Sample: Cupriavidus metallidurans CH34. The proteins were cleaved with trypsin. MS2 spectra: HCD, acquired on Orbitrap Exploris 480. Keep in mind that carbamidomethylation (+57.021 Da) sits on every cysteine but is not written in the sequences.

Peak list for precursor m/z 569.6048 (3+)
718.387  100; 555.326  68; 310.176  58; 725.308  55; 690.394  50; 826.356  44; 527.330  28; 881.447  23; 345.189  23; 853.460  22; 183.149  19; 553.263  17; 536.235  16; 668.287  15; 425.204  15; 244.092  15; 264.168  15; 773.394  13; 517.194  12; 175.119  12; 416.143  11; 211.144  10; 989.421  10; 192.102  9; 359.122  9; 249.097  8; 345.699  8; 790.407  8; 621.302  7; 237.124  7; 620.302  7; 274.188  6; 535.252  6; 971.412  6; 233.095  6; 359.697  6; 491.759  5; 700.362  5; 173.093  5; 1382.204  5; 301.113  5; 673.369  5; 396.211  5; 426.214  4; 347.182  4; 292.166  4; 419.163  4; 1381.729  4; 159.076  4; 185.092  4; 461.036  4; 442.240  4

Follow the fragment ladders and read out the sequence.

Given a precursor m/z of 569.6048 and a charge of 3+, the neutral mass equals 1705.793 Da.

y-ion series, C-terminus onward, starting at 19.018 (water plus a proton):
y2 310.176: +291.158 = a gap, perhaps K + Y
y3 425.204: +115.028 = D
y4 553.263: +128.059 = Q
y5 668.287: +115.024 = D
y6 725.308: +57.021 = G
y7 826.356: +101.048 = T
y8 989.421: +163.065 = Y
Intact peptide (MH+) less the final y ion: 717.38 = an unassigned stretch

The b series is read from the N-terminus and starts from a proton (1.007):
b ion 345.189: +344.182 = an unassigned stretch
b ion 442.240: +97.051 = P
b ion 555.326: +113.086 = L/I
b ion 718.387: +163.061 = Y
b ion 881.447: +163.060 = Y

These singly charged ions give only part of the sequence: [344.182 Da]PLYYTGDQD[291.158 Da]. L = Leu or Ile.

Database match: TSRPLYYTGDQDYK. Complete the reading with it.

344.182 = TSR (calculated 344.181)
291.158 = YK (calculated 291.158)
The whole peptide comes to 1705.795 Da, against 1705.793 measured.

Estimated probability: 99%
Annotation: internal TG at 159.076, internal PL-CO at 183.149, internal PL at 211.144, internal DQ at 244.092, y2-H2O at 292.166, internal GDQ at 301.113, y2 at 310.176, b3 at 345.189, internal DQD at 359.122, b6²⁺ at 359.697, internal GDQD at 416.143, y3 at 425.204, b4 at 442.240, b8²⁺ at 491.759, a5 at 527.330, y4-H2O at 535.252, y4-NH3 at 536.235, y4 at 553.263, b5 at 555.326, y5 at 668.287, a6 at 690.394, b6 at 718.387, y6 at 725.308, y7 at 826.356, a7 at 853.460, b7 at 881.447, y8-H2O at 971.412, y8 at 989.421